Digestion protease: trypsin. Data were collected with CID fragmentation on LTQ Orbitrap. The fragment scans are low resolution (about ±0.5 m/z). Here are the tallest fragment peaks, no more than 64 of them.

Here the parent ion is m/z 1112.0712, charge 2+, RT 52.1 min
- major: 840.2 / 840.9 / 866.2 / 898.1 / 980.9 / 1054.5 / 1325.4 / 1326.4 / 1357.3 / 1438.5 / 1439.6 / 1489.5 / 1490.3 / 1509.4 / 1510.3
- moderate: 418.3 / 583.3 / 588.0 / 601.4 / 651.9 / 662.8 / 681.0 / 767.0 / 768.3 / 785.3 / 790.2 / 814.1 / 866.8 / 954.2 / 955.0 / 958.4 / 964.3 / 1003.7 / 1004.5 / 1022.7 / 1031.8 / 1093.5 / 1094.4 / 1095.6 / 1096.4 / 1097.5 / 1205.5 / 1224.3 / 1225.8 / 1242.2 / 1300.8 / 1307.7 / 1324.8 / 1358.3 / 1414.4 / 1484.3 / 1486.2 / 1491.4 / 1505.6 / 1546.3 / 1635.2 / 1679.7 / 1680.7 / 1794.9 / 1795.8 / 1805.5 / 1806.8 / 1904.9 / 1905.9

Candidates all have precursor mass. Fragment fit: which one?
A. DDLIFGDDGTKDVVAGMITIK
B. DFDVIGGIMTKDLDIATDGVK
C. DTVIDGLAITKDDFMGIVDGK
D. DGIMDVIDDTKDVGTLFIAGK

C fits best. Totals of matched b and y ions: 4 for A, 5 for B, 22 for C and 2 for D.

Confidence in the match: near certain
Interpreted peaks:
583.3: b6-H2O
588.0: y6
767.0: b8-H2O
785.3: b8
840.2: y16²⁺
866.2: y8
898.1: y17²⁺ or b9
954.2: y18²⁺
964.3: y9-NH3
1054.5: y20²⁺
1096.4: y10
1097.5: y10 13C
1224.3: y11
1325.4: y12
1326.4: y12 13C
1357.3: b13
1358.3: b13 13C
1438.5: y13
1439.6: y13 13C
1509.4: y14
1510.3: y14 13C
1679.7: y16
1680.7: y16 13C
1794.9: y17
1795.8: y17 13C
1805.5: b17
1904.9: b18
1905.9: b18 13C